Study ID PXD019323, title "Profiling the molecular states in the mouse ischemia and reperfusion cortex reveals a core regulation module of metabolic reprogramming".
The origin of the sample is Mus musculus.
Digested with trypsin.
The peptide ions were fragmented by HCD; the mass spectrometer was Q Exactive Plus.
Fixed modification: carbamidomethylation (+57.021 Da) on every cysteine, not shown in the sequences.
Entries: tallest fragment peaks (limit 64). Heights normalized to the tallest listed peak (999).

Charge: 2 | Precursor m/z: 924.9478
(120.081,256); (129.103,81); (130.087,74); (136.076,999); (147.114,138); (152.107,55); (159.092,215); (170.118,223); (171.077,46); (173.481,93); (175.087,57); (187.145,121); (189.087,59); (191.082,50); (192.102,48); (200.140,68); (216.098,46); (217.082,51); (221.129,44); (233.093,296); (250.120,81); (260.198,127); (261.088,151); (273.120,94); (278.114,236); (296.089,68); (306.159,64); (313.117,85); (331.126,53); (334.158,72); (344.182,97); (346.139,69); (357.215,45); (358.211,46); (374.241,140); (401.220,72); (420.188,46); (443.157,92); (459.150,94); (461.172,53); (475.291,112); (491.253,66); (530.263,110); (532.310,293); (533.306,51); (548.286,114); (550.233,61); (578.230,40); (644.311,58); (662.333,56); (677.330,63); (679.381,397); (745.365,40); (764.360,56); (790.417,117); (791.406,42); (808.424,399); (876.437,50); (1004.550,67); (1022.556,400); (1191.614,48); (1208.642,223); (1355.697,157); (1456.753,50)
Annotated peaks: 136.08 [Y immonium]; 1022.56 [y8+]; 808.42 [y7+]; 679.38 [y6+]; 532.31 [y5+]; 120.08 [F immonium]; 278.11 [b2+]; 1208.64 [y9+]; 159.09 [W immonium]; 1355.70 [y10+]; 261.09 [b2-NH3+]; 374.24 [y3+]; 147.11 [y1+]; 260.20 [y2+]; 790.42 [y7-H2O+]; 548.29 [int. FWK(hib)]; 475.29 [y4+]; 530.26 [int. WK(hib)E]; 344.18 [int. K(hib)E]; 273.12 [int. GTN]; 313.12 [int. NDT-H2O]; 129.10 [y1-H2O+]; 250.12 [a2+]; 130.09 [y1-NH3+]; 401.22 [int. WK(hib)]; 334.16 [int. FW]; 1004.55 [y8-H2O+]; 491.25 [int. K(hib)EF]; 306.16 [int. FW-CO]; 677.33 [int. FWK(hib)E]; 550.23 [int. DTFW]; 189.09 [int. DT-CO]; 331.13 [int. NDT]; 217.08 [int. DT]; 1456.75 [y11+]; 1191.61 [y9-NH3+]; 216.10 [int. TN]; 420.19 [int. FGTN]; 357.22 [y3-NH3+]
Putative IDs:
#1 YNDTFWK(hib)EFGTNIK (confidence 90%)
Error: +4.3 ppm
Explained intensity: 76%
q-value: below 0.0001
Species: Mus musculus
Precursor neutral mass: 1847.881 Da
Stretches of unproven order: Y1-N2